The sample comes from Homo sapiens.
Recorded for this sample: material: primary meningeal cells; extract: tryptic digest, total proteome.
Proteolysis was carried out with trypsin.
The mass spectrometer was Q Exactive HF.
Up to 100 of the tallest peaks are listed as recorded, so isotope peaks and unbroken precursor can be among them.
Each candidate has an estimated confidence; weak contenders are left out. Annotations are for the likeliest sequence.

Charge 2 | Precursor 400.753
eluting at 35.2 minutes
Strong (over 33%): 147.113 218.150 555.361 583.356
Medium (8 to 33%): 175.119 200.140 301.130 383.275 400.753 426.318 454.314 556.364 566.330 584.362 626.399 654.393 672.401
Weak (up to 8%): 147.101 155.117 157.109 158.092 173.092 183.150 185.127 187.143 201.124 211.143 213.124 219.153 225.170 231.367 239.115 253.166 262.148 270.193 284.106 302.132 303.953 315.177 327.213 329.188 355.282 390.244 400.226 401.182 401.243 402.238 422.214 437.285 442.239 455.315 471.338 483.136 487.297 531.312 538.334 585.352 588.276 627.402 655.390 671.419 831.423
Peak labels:
- b5, 583.356
- y2, 218.150
- y1, 147.113
- a5, 555.361
- b4, 454.314
- a6, 626.399
- b6, 654.393
- b5 iso1, 584.362
- precursor++, 400.753
- b3, 383.275
- y2-H2O, 200.140
- a5 iso1, 556.364
- b5-NH3, 566.330
- a4, 426.318
- y2-NH3, 201.124
- a3, 355.282
- b4-NH3, 437.285
- a6 iso1, 627.402
- y2 iso1, 219.153
- int(IA), 185.127
- b2-NH3, 253.166
- b2, 270.193
- b4 iso1, 455.315
- y5, 531.312
Plausible peptides:
#1 RLIAEAK, probability 99%
Theoretical neutral mass: 799.4916 Da | Backbone bonds with an ion: 5 of 6 | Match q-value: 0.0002 | Protein match: Periodic tryptophan protein 1 homolog (PWP1, Q13610) | Residues: 34-40 | Protein's organism: Homo sapiens | Observed mass: 799.491 Da | Residues whose order the peaks leave open: R1-L2